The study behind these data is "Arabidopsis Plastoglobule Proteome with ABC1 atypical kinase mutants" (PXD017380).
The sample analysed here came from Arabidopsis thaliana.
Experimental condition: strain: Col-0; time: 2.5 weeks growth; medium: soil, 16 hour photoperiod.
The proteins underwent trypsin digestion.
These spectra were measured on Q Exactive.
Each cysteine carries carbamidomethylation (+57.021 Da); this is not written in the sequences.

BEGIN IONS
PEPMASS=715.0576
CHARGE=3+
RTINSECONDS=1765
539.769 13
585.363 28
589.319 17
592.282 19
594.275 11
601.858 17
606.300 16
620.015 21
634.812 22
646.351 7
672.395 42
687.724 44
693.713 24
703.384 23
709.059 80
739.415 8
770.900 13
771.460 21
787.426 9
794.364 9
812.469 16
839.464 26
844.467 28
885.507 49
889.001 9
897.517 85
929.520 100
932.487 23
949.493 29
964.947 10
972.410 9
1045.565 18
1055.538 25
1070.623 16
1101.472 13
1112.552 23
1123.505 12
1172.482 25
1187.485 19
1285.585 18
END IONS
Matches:
#1 EGVGLNM[Oxidation]RSIGKNVSPIEVK	0.90
Modified residues: oxidation on M7
Calculated mass: 2142.1467 Da
Explained intensity: 58%
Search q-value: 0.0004
Residues the ladder does not order: E1-V3, G4-L5, N6-I10, G11-K12, P16-E18, V19-K20
Fragment assignments: y5+ 585.36 | y6+ 672.40 | y7+ 771.46 | y8+ 885.51 | y10+ 1070.62 | y15++ 844.47 | y17++ 929.52 | y17+++ 620.02 | b18++ 949.49 | y15-CH4SO++ 812.47 | y17-CH4SO++ 897.52 | b10-H2O+ 1055.54 | b11-H2O+ 1112.55 | b15-H2O++ 770.90 | p-H2O+++ 709.06